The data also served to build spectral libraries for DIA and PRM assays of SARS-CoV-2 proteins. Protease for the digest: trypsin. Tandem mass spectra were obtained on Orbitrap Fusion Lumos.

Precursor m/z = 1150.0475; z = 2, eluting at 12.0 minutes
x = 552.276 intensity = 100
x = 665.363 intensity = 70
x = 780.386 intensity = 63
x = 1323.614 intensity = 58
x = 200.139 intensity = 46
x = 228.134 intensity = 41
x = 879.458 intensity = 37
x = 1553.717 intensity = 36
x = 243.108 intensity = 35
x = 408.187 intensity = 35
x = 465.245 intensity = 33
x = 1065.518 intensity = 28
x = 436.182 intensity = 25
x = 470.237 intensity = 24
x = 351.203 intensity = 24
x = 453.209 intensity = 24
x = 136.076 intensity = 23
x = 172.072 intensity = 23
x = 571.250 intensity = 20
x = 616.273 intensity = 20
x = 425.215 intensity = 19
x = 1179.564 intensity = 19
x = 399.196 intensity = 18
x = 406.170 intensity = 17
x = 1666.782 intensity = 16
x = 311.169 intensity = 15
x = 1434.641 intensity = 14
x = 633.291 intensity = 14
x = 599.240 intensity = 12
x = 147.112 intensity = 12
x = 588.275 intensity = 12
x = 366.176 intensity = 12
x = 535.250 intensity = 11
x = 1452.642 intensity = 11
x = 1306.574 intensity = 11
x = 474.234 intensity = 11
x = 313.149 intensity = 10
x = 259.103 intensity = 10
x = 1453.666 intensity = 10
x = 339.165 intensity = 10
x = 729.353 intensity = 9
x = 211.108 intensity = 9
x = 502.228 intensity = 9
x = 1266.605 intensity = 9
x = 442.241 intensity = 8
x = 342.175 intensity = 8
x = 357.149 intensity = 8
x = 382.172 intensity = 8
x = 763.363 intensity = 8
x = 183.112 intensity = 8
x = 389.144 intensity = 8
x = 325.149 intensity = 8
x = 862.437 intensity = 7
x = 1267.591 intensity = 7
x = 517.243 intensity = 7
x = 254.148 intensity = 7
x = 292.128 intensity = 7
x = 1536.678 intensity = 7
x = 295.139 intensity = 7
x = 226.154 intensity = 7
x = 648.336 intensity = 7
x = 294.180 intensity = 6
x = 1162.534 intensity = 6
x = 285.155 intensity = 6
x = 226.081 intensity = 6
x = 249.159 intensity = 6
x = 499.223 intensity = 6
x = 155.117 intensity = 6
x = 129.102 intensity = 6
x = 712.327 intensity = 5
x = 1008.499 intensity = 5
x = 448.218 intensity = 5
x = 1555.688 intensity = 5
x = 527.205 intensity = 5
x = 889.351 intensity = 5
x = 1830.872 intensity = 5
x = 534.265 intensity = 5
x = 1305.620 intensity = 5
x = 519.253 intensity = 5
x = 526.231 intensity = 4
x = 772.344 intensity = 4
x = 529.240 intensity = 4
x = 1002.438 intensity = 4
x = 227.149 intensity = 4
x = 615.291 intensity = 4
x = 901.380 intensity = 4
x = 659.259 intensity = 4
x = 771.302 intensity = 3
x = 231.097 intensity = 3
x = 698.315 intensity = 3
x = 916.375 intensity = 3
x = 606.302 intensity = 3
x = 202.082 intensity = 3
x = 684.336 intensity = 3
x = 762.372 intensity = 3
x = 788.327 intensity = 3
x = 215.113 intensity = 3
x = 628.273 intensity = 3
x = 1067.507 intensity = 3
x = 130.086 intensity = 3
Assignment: NLNGAYLTEGSNGEVDISNGFK
Probability: 99%
Mass error: +1.8 ppm
Explained intensity: 73%
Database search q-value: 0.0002
Measured neutral mass: 2298.080 Da
Residues whose order the peaks leave open: N1-L2
What each peak is:
y1-18 129.10
y1-17 130.09
imm Y 136.08
y1 147.11
internal-NG 172.07
a2 200.14
internal-SN 202.08
b2-17 211.11
b2 228.13
internal-TE 231.10
internal-NGA 243.11
internal-GSN 259.10
internal-LNG 285.16
internal-GAY 292.13
y2 294.18
b3-17 325.15
b3 342.18
y3 351.20
b4-17 382.17
b4 399.20
internal-NGAY 406.17
a5 442.24
y4-17 448.22
b5-17 453.21
y4 465.25
b5 470.24
y5-18 534.27
y5-17 535.25
y5 552.28
b6-18 615.29
b6-17 616.27
b6 633.29
y6-17 648.34
y6 665.36
b7-17 729.35
y7-18 762.37
y7-17 763.36
y7 780.39
y8-17 862.44
y8 879.46
y9 1008.50
y10 1065.52
y11-17 1162.53
y11 1179.56
y12 1266.61
y13-18 1305.62
y13-17 1306.57
y13 1323.61
y14-18 1434.64
y14 1452.64
y15-17 1536.68
y15 1553.72
y16 1666.78